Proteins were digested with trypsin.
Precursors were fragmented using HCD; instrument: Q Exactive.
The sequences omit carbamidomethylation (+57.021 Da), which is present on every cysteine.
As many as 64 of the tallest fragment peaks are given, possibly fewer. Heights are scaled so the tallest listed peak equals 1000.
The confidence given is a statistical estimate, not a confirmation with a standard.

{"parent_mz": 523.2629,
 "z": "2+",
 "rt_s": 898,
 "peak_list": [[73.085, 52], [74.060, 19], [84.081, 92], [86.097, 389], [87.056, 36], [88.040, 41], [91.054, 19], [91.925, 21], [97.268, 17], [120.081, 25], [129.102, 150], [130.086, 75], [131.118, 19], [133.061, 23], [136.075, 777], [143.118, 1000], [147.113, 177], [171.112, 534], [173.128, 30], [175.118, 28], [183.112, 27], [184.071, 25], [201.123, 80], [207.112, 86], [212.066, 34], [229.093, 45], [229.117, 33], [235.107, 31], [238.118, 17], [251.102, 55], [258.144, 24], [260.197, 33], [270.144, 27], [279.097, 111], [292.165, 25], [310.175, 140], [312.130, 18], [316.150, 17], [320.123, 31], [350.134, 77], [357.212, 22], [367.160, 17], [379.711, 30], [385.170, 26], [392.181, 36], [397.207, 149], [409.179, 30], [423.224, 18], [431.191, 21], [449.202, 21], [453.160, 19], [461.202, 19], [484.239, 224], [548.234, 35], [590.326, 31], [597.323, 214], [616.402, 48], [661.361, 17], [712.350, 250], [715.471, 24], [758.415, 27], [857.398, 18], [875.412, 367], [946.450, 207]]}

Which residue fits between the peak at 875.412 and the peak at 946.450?
Peak-to-peak difference 71.038; matches alanine (A), residue mass 71.037.

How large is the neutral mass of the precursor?
Neutral mass = 2 × (m/z − 1.00728) = 1044.511 Da.

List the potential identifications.
VAYDISSYK
Match probability: 0.99
Other contenders: none

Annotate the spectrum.
147.113 y(1), 310.175 y(2), 397.207 y(3), 484.239 y(4), 597.323 y(5), 712.350 y(6), 875.412 y(7), 946.450 y(8), 171.112 b(2), 449.202 b(4), 129.102 y(1)-H2O, 130.086 y(1)-NH3, 292.165 y(2)-H2O, 857.398 y(7)-H2O, 431.191 b(4)-H2O, 143.118 a(2), 173.128 int(IS-CO), 183.112 int(IS-H2O), 201.123 int(IS), 207.112 int(AY-CO), 229.117 int(DI), 235.107 int(AY), 251.102 int(SY), 279.097 int(YD), 316.150 int(DIS), 350.134 int(AYD), 392.181 int(YDI), 84.081 Imm-K-NH3, 86.097 Imm-L/I, 88.040 Imm-D, 136.075 Imm-Y